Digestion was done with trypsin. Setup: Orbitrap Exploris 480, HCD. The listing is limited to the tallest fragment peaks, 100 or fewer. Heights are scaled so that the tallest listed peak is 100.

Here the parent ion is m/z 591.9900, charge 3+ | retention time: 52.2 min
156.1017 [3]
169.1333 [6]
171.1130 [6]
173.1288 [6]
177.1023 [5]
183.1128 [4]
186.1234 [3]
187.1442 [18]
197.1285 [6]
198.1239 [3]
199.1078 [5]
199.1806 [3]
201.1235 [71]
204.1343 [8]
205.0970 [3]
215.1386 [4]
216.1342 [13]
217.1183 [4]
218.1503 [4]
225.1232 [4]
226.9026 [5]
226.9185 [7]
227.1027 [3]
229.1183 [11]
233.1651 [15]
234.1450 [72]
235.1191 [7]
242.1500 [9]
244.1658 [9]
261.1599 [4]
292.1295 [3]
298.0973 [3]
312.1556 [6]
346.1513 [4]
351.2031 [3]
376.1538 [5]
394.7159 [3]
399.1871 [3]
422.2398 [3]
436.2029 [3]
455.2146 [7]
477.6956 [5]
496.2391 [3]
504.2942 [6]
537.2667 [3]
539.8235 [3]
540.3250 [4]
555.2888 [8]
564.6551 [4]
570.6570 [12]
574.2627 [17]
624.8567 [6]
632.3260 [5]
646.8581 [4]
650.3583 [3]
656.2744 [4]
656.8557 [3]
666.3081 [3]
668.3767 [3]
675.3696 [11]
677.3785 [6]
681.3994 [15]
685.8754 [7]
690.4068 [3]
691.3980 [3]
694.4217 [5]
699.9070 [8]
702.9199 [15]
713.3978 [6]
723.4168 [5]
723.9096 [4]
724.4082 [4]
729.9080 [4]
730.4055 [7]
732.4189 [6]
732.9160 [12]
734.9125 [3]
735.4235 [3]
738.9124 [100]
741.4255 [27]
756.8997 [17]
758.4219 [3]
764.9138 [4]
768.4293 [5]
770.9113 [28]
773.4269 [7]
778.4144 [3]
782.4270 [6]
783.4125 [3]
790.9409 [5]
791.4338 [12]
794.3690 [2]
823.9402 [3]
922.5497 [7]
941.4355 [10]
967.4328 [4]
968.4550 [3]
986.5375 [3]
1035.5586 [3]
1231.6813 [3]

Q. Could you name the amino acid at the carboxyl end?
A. Lysine (K).

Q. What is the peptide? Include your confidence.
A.
1) DIM[Oxidation]LIRLDRPVSN[Deamidated]SK	0.99

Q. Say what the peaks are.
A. 201.1235 -> a2, 216.1342 -> y2-H2O, 217.1183 -> y2-NH3, 229.1183 -> b2, 234.1450 -> y2, 312.1556 -> b3-CH4SO, 376.1538 -> b3, 394.7159 -> y7^2, 399.1871 -> internal PVSN[Deamidated], 436.2029 -> y4, 570.6570 -> p-CH4SO^3, 632.3260 -> y6, 691.3980 -> y12-NH3^2, 694.4217 -> b6-CH4SO, 699.9070 -> y12^2, 713.3978 -> b12^2, 741.4255 -> y13-CH4SO^2, 758.4219 -> b6, 764.9138 -> y13-NH3^2, 770.9113 -> b13^2, 773.4269 -> y13^2, 986.5375 -> b8

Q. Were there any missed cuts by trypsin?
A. 1 left uncut: after R6.